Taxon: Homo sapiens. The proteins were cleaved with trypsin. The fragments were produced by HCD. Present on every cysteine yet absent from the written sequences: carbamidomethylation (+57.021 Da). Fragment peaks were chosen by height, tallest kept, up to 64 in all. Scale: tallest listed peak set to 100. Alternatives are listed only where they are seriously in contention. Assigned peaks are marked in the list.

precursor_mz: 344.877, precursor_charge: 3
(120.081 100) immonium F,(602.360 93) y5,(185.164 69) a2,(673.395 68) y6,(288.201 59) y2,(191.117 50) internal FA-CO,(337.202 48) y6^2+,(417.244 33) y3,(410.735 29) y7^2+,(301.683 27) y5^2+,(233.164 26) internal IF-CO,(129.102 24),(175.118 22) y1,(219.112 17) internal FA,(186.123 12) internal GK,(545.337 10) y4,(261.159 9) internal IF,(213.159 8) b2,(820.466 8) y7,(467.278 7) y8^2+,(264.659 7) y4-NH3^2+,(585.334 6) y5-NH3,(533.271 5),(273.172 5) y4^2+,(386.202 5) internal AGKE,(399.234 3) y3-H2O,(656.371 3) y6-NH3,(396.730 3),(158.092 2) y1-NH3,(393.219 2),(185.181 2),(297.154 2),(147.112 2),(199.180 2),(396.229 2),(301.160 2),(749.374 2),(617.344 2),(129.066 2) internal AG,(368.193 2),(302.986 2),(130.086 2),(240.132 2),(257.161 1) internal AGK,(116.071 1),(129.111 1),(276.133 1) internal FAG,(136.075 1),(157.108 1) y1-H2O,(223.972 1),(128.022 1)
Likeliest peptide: VIFAGKELR (firm)
Monoisotopic mass: 1031.6128 Da; Matched intensity: 92%; Protein's organism: Homo sapiens; Precursor neutral mass: 1031.609 Da